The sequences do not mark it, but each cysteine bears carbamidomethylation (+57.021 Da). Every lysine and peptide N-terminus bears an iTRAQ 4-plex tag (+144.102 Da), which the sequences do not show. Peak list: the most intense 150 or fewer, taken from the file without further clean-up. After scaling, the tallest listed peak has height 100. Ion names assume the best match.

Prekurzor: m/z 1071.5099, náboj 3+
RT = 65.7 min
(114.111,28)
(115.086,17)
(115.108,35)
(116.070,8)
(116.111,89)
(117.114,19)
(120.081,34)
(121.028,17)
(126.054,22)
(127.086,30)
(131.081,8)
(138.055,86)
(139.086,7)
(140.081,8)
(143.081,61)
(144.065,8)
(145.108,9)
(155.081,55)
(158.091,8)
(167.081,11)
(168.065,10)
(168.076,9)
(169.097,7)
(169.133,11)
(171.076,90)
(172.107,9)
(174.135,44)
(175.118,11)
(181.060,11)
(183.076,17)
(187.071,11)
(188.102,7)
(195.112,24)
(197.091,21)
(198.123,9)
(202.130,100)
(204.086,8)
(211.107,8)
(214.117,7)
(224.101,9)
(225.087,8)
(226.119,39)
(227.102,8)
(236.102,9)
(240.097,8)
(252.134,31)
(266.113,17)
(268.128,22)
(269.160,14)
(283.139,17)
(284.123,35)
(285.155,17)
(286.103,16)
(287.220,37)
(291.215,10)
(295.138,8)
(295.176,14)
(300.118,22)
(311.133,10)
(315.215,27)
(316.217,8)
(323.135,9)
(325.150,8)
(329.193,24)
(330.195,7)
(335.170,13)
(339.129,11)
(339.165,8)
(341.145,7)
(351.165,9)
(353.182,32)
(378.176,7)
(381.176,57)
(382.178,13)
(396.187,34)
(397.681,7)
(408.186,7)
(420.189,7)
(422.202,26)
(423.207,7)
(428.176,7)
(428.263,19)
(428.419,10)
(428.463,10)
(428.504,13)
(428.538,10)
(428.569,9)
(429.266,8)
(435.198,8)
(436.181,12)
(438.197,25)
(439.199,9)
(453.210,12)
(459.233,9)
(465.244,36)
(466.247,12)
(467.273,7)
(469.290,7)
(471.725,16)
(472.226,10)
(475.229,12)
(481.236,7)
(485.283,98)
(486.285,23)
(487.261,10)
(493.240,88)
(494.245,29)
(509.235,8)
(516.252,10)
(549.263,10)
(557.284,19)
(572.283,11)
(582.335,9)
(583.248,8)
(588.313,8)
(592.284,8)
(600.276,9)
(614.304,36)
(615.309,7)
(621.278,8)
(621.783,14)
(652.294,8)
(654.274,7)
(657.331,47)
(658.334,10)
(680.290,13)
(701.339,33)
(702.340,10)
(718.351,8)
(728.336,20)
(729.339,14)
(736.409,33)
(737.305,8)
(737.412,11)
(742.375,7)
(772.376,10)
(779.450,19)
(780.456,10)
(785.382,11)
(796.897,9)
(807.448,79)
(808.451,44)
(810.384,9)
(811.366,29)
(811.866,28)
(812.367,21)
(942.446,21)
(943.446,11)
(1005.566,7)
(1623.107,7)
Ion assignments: reporter = 114.111; reporter = 115.108; reporter = 116.111; reporter = 117.114; Imm-F = 120.081; cleaved tag = 145.108; y1-NH3 = 158.091; a1 = 174.135; y1 = 175.118; b1 = 202.130; int PGA = 226.119; int GPP = 252.134; int PGE-H2O = 266.113; int P[Oxidation]GP = 268.128; int GPQ = 283.139; int PGE = 284.123; a2 = 287.220; int GEP[Oxidation] = 300.118; b2 = 315.215; b2 isotope = 316.217; y3 = 329.193; y3 isotope = 330.195; int PGAP[Oxidation] = 339.165; y8-NH3++ = 378.176; int PPGE = 381.176; int PPGE isotope = 382.178; int P[Oxidation]GPQ = 396.187; int P[Oxidation]GPPG = 422.202; int P[Oxidation]GPPG isotope = 423.207; b3 = 428.263; int P[Oxidation]GPQG = 453.210; b4-H2O = 467.273; y10++ = 471.725; y10++ isotope = 472.226; b4 = 485.283; b4 isotope = 486.285; int P[Oxidation]GPPGA = 493.240; int P[Oxidation]GPPGA isotope = 494.245; y5 = 557.284; b5 = 582.335; int P[Oxidation]GPQGF = 600.276; y6 = 614.304; y6 isotope = 615.309; y13++ = 621.278; y7 = 701.339; y7 isotope = 702.340; b7 = 736.409; b7 isotope = 737.412; y8 = 772.376; a8 = 779.450; a8 isotope = 780.456; b8 = 807.448; b8 isotope = 808.451; y17++ = 811.366; y17++ isotope = 811.866; y17++ 2nd isotope = 812.367; y10 = 942.446; y10 isotope = 943.446
Leading candidate: GLP[Oxidation]GPPGAP[Oxidation]GPQGFQGPPGEP[Oxidation]GEP[Oxidation]GASGPMGPR (0.15); GLP[Oxidation]GPPGAP[Oxidation]GPQGFQGPP[Oxidation]GEPGEP[Oxidation]GASGPMGPR (0.15)
The doubt is over which residue is modified.
Measured neutral mass: 3211.508 Da

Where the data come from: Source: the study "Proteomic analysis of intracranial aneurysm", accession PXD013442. Sampled organism(s): Homo sapiens. The study examines the proteomic basis of intracranial aneurysm formation, rupture and subsequent cerebral vasospasm. Pooled brain vessel tissue and serum from three patient subgroups with intracranial aneurysm and a control group without cerebrovascular disorder were compared by iTRAQ labelling, with each run holding all four groups. Sample conditions: material: brain vessel tissue; groups in itraq mix: control and three intracranial aneurysm subgroups (pooled). The peptides come from proteins digested with trypsin. Precursors were fragmented using HCD; instrument: LTQ Orbitrap.